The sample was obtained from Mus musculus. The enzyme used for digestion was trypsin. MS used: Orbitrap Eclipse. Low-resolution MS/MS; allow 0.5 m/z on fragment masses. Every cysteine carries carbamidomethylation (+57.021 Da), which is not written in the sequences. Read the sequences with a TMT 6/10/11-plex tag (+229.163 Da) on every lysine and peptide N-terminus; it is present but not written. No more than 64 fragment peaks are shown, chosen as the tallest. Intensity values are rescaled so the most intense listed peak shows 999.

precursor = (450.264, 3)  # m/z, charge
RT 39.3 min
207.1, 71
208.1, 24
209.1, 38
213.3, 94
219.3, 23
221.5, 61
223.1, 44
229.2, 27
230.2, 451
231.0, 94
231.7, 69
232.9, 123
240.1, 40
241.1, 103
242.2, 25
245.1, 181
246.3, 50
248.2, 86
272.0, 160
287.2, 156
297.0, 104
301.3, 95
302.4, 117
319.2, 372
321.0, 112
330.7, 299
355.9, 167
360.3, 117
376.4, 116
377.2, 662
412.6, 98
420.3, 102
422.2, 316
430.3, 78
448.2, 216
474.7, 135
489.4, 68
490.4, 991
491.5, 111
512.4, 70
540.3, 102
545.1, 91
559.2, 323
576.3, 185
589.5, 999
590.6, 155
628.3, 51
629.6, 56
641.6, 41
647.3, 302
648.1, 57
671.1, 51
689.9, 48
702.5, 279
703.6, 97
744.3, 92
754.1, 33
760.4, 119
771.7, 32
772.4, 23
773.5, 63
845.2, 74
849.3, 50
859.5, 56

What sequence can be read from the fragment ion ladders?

The neutral mass of the precursor (m/z 450.264, 3+) is 1347.770 Da.

Series: y; read from: C-terminus; start: water plus a proton (19.018):
y 319.2: +300.2 = tentatively H + Y, or N + W, order unknown
y 448.2: +129.0 = E
y 576.3: +128.1 = Q
y 647.3: +71.0 = A
y 760.4: +113.1 = L/I
y 859.5: +99.1 = V
Gap between the last y ion and the whole peptide (MH+): 489.3 = tentatively E + M, or F + L/I, or L/I + M(+15.99), or P + Y, after taking off the terminal +229.16, order unknown

b series read N-terminus first; origin at a proton (1.007):
b1 377.2: +376.2 = F with the terminal +229.16
b2 490.4: +113.2 = L/I
b3 589.5: +99.1 = V
b4 702.5: +113.0 = L/I
b5 773.5: +71.0 = A

Combined: FLVLAQE<300.2>. These steps give only the mass of each gap. L = Leu or Ile.

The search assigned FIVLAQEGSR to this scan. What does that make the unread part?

The gap of 300.2 is GSR, calculated 300.155.
Peptide mass: 1347.771 Da (calculated).

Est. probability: 99%
Annotated peaks:
319.2 → y3
377.2 → b1
448.2 → y4
490.4 → b2
491.5 → b2 M+1
576.3 → y5
589.5 → b3
590.6 → b3 M+1
647.3 → y6
702.5 → b4
703.6 → b4 M+1
760.4 → y7
773.5 → b5
859.5 → y8